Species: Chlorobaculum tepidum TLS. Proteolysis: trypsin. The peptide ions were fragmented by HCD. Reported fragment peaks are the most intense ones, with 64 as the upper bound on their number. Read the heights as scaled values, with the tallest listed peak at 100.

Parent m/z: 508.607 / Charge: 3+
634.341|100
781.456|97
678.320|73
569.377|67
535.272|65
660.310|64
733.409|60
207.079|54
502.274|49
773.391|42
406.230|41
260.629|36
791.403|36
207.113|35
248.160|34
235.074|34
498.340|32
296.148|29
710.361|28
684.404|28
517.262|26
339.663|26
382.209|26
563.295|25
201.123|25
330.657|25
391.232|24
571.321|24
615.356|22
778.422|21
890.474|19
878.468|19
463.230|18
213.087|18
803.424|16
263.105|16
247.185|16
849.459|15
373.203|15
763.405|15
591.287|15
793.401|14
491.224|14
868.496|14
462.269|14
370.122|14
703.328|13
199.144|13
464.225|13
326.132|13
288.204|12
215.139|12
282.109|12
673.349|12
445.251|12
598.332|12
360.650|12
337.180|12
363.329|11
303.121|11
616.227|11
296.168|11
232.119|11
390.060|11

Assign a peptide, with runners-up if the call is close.
PIDHGASIVVESATK
Certainty: 99%

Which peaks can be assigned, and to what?
m/z 248.16: y(2)
m/z 406.23: y(4)
m/z 535.27: y(5)
m/z 634.34: y(6)
m/z 733.41: y(7)
m/z 463.23: b(4)
m/z 232.12: b(4)(2+)
m/z 260.63: b(5)(2+)
m/z 591.29: b(6)
m/z 296.15: b(6)(2+)
m/z 678.32: b(7)
m/z 339.66: b(7)(2+)
m/z 791.40: b(8)
m/z 890.47: b(9)
m/z 517.26: y(5)-H2O
m/z 660.31: b(7)-H2O
m/z 330.66: b(7)-H2O(2+)
m/z 773.39: b(8)-H2O
m/z 563.30: a(6)
m/z 763.41: a(8)
m/z 199.14: VV internal
m/z 201.12: SI internal

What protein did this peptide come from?
O-acetylhomoserine (Thiol)-lyase (cysD, Q8KES8), residues 197 to 211.

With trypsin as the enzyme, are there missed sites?
Count: 0.

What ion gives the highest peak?
Ion y(6) is the peak at m/z 634.341: the last 6 residues (VESATK), charge 1+.